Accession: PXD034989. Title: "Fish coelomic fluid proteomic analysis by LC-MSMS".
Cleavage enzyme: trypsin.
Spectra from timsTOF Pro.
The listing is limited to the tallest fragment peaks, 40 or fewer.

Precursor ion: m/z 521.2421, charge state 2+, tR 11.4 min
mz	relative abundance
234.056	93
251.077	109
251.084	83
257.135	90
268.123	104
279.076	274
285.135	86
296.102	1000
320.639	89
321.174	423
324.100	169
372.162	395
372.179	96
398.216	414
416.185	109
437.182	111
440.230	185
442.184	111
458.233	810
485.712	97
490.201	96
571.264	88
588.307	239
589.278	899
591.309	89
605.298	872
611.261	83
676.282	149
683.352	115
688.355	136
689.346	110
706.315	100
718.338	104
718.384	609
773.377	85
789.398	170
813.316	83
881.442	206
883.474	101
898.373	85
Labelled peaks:
321.174,y3
458.233,y4
605.298,y5
718.384,y6
881.442,y7
324.100,b2
437.182,b3
440.230,y4-H2O
296.102,a2
285.135,int FH
372.162,int FHS
398.216,int IFH
Possible sequences:
1. C[Carbamidomethyl]YIFHSSK, probability 0.99
Mods: carbamidomethylation on C1 | Theoretical neutral mass: 1040.4750 Da | Precursor error: -5.1 ppm | Bond coverage: 5 of 7 | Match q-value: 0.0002 | Source protein: C-type lectin domain-containing protein (LOC116034125, A0A8D0AFU2) | Measured neutral mass: 1040.470 Da | Stretches of unproven order: S6-K8